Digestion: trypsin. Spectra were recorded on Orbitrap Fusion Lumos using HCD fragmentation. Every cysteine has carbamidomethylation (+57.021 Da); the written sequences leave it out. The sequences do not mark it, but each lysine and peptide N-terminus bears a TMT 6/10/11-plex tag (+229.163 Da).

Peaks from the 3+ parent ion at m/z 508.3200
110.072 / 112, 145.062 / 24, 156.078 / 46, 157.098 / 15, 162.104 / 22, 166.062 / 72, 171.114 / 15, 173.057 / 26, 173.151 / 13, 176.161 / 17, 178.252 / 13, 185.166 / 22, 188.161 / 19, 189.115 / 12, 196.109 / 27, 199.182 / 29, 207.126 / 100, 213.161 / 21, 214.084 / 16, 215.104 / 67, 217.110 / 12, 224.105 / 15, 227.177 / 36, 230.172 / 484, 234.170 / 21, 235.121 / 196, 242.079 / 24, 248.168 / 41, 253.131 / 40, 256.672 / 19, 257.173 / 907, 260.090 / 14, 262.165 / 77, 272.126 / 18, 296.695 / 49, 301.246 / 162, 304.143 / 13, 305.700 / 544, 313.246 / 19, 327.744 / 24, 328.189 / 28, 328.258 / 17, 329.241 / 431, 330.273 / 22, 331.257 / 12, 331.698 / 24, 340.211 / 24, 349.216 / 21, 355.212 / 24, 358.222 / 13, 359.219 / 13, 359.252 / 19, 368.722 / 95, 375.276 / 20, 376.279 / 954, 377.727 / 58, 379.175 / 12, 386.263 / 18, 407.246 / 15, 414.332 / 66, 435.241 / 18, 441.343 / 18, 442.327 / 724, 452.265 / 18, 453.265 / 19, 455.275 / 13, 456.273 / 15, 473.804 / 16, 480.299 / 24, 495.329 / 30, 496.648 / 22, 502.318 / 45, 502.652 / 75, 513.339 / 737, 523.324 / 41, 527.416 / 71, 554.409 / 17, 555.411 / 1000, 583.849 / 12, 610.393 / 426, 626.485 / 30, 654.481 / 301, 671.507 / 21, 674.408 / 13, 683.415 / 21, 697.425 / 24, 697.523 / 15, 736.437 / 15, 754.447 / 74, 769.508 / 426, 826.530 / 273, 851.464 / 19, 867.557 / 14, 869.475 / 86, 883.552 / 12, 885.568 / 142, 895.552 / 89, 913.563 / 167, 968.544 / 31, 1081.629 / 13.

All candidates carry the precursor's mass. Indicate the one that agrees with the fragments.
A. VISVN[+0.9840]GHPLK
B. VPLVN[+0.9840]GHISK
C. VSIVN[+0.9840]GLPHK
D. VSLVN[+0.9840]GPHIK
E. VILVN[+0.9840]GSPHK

Option: E; peptide: VILVN[+0.9840]GSPHK. The number of matched b and y ions is 4 for A, 2 for B, 7 for C, 2 for D and 20 for E.

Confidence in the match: 99%
Peak labels:
mz,ion
110.07,immonium H
145.06,internal-GS
173.06,internal-N[+0.9840]G
185.17,internal-LV-CO
199.18,internal-IL-CO
207.13,internal-PH-CO
213.16,internal-LV
215.10,internal-VN[+0.9840]
227.18,internal-IL
230.17,tag ion
235.12,internal-PH
242.08,internal-N[+0.9840]GS-H2O
257.17,y2 2+
260.09,internal-N[+0.9840]GS
272.13,internal-VN[+0.9840]G
301.25,a1
305.70,y3 2+
328.19,internal-LVN[+0.9840]
329.24,b1
340.21,y4-H2O 2+
349.22,y4 2+
359.25,y1-NH3
368.72,y5-H2O 2+
376.28,y1
377.73,y5 2+
379.18,internal-GSPH
414.33,a2
435.24,y6 2+
442.33,b2
495.33,y2-H2O
502.32,precursor-H2O 3+
502.65,precursor-H2O 3+ iso1
513.34,y2
527.42,a3
555.41,b3
610.39,y3
626.49,a4
654.48,b4
697.43,y4
736.44,y5-H2O
754.45,y5
769.51,b5
826.53,b6
851.46,y6-H2O
869.48,y6
885.57,a7
895.55,b7-H2O
913.56,b7
968.54,y7
1081.63,y8